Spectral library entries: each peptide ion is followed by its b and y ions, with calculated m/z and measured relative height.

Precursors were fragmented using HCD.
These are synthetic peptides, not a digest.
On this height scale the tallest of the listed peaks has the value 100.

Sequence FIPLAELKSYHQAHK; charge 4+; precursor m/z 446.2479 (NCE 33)
147.113	39% "y1"
261.160	34% "b2"
284.172	30% "y2"
310.667	6% "y5++"
355.209	21% "y3"
392.198	3% "y6++"
435.714	11% "y7++"
437.898	2% "y11+++"
475.593	2% "y12+++"
483.267	24% "y4"
499.762	31% "y8++"
500.273	16% "b13+++"
507.944	27% "y13+++"
556.304	40% "y9++"
620.326	36% "y5"
620.825	17% "y10++"
656.344	100% "y11++"
712.886	52% "y12++"
783.390	19% "y6"
870.422	70% "y7"
998.517	24% "y8"
1111.601	7% "y9"

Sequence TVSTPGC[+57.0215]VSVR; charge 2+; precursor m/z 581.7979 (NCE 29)
175.119	6% "y1"
201.123	60% "b2"
288.155	11% "b3"
361.219	3% "y3"
387.700	57% "y7++"
389.203	2% "b4"
438.224	9% "y8++"
460.288	2% "y4"
481.740	2% "y9++"
620.318	4% "y5"
677.340	9% "y6"
703.308	3% "b7"
774.393	100% "y7"
875.440	13% "y8"
962.472	90% "y9"

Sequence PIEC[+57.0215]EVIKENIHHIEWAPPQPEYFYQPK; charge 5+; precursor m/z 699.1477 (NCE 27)
147.113	2% "y1"
211.144	4% "b2"
244.166	6% "y2"
340.187	2% "b3"
372.224	2% "y3"
423.213	1% "y6++"
533.936	2% "b13+++"
535.287	4% "y4"
536.261	32% "y8++"
549.779	4% "b9++"
571.631	1% "b14+++"
606.800	1% "b10++"
614.645	10% "b15+++"
663.342	2% "b11++"
676.672	21% "b16+++"
677.332	15% "y16+++"
682.356	8% "y5"
697.343	3% "y11++"
700.351	100% "b17+++"
728.328	2% "b6"
731.872	1% "b12++"
732.702	7% "b18+++"
765.053	1% "b19+++"
800.401	3% "b13++"
807.739	1% "b20+++"
841.412	2% "b7"
845.419	14% "y6"
856.943	2% "b14++"
921.464	6% "b15++"
974.462	3% "y7"
986.481	3% "b24+++"
1014.504	4% "b16++"
1015.494	3% "y16++"
1050.023	16% "b17++"
1051.515	6% "y25+++"
1071.515	32% "y8"
1098.549	1% "b18++"
1098.550	1% "b9"
1211.105	1% "b20++"

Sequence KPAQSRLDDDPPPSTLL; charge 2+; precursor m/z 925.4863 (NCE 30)
132.102	1% "y1"
226.155	3% "b2"
245.186	2% "y2"
530.318	6% "y5"
563.778	2% "b10++"
612.304	10% "b11++"
627.371	24% "y6"
660.831	20% "b12++"
668.384	1% "b6"
709.357	6% "b13++"
724.424	89% "y7"
752.873	6% "b14++"
803.397	14% "b15++"
839.451	3% "y8"
859.939	17% "b16++"
861.439	3% "y16++"
896.495	4% "b8"
1011.522	11% "b9"
1126.549	100% "b10"
1223.601	5% "b11"

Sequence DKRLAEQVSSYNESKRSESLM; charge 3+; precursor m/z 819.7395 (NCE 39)
150.058	66% "y1"
263.142	21% "y2"
357.201	13% "b6++"
400.230	19% "b3"
421.230	52% "b7++"
470.764	23% "b8++"
513.314	9% "b4"
514.280	14% "b9++"
584.352	22% "b5"
590.785	8% "y10++"
639.328	9% "b11++"
713.394	72% "b6"
722.350	39% "y6"
804.387	10% "b14++"
841.453	100% "b7"
850.445	26% "y7"
937.477	83% "y8"
940.521	24% "b8"
1027.553	12% "b9"
1054.522	14% "b18++"
1066.520	61% "y9"
1114.585	16% "b10"
1180.563	71% "y10"
1343.626	22% "y11"
1430.658	11% "y12"

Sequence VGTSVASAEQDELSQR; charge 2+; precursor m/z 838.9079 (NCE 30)
157.097	9% "b2"
175.119	12% "y1"
258.145	21% "b3"
303.178	8% "y2"
345.177	21% "b4"
390.210	30% "y3"
444.245	8% "b5"
502.736	1% "y8++"
503.294	15% "y4"
515.282	4% "b6"
538.254	2% "y9++"
581.770	1% "y10++"
617.289	2% "y11++"
632.336	21% "y5"
666.823	1% "y12++"
673.352	1% "b8"
710.339	1% "y13++"
747.363	15% "y6"
760.863	1% "y14++"
789.374	1% "y15++"
802.394	1% "b9"
875.422	22% "y7"
930.453	1% "b10"
1004.464	34% "y8"
1045.480	1% "b11"
1075.501	36% "y9"
1162.533	78% "y10"
1174.522	1% "b12"
1233.571	100% "y11"
1287.606	1% "b13"
1332.639	14% "y12"
1419.671	7% "y13"
1520.719	1% "y14"
1577.740	1% "y15"

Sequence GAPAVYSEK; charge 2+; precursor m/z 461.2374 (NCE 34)
129.066	12% "b2"
147.113	18% "y1"
226.119	4% "b3"
276.155	7% "y2"
297.156	2% "b4"
363.187	25% "y3"
396.224	1% "b5"
397.208	100% "y7++"
526.251	37% "y4"
625.319	54% "y5"
696.356	71% "y6"
793.409	22% "y7"

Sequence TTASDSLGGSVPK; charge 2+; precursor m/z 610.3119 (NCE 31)
147.113	23% "y1"
203.103	44% "b2"
244.166	100% "y2"
274.140	4% "b3"
343.234	6% "y3"
361.172	3% "b4"
430.266	2% "y4"
476.199	3% "b5"
487.287	4% "y5"
509.264	2% "y11++"
544.309	30% "y6"
563.231	3% "b6"
657.393	12% "y7"
744.425	19% "y8"
859.452	18% "y9"
946.484	47% "y10"
1017.521	65% "y11"

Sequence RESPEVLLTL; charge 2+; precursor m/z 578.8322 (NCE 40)
132.102	13% "y1"
233.150	43% "y2"
286.151	3% "b2"
300.143	2% "b5++"
346.234	1% "y3"
349.677	2% "b6++"
373.183	5% "b3"
513.285	2% "b9++"
599.278	84% "b5"
698.347	100% "b6"
811.431	90% "b7"
924.515	23% "b8"
1025.563	2% "b9"

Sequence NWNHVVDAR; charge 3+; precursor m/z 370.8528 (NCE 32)
175.119	41% "y1"
246.156	100% "y2"
301.130	2% "b2"
348.693	10% "y6++"
361.183	25% "y3"
405.714	6% "y7++"
460.251	34% "y4"
559.320	22% "y5"
696.379	6% "y6"
810.422	2% "y7"

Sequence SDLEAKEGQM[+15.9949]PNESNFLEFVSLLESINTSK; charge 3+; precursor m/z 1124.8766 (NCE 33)
147.113	19% "y1"
203.066	8% "b2"
234.145	15% "y2"
316.150	15% "b3"
335.193	23% "y3"
445.193	37% "b4"
449.235	61% "y4"
516.230	24% "b5"
562.320	24% "y5"
649.352	69% "y6"
773.368	25% "b7"
778.394	61% "y7"
830.389	13% "b8"
891.478	65% "y8"
897.386	21% "b16++"
958.448	17% "b9"
1004.562	42% "y9"
1091.594	100% "y10"
1105.483	33% "b10"
1190.663	35% "y11"
1337.731	36% "y12"
1466.774	38% "y13"
1579.858	13% "y14"

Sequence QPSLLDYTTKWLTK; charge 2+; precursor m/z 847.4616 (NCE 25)
147.113	35% "y1"
226.119	14% "b2"
248.160	89% "y2"
313.151	9% "b3"
361.245	38% "y3"
426.235	13% "b4"
547.324	42% "y4"
634.848	16% "y10++"
654.346	11% "b6"
675.419	10% "y5"
691.390	12% "y11++"
734.906	53% "y12++"
774.409	11% "b13++"
776.466	24% "y6"
783.432	41% "y13++"
877.514	42% "y7"
1040.578	67% "y8"
1155.604	100% "y9"
1268.688	47% "y10"
1381.773	13% "y11"
1468.805	22% "y12"

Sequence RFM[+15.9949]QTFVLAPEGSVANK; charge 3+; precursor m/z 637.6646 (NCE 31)
147.113	8% "y1"
261.156	3% "y2"
332.193	5% "y3"
340.663	5% "b5++"
401.209	66% "y8++"
414.197	10% "b6++"
431.261	5% "y4"
436.727	5% "y9++"
451.212	2% "b3"
463.731	14% "b7++"
518.293	2% "y5"
520.273	5% "b8++"
575.315	17% "y6"
579.271	2% "b4"
680.318	15% "b5"
704.357	14% "y7"
801.410	100% "y8"
827.387	45% "b6"
872.447	22% "y9"
926.455	61% "b7"
985.531	14% "y10"
1039.539	15% "b8"
1084.600	2% "y11"
1110.576	16% "b9"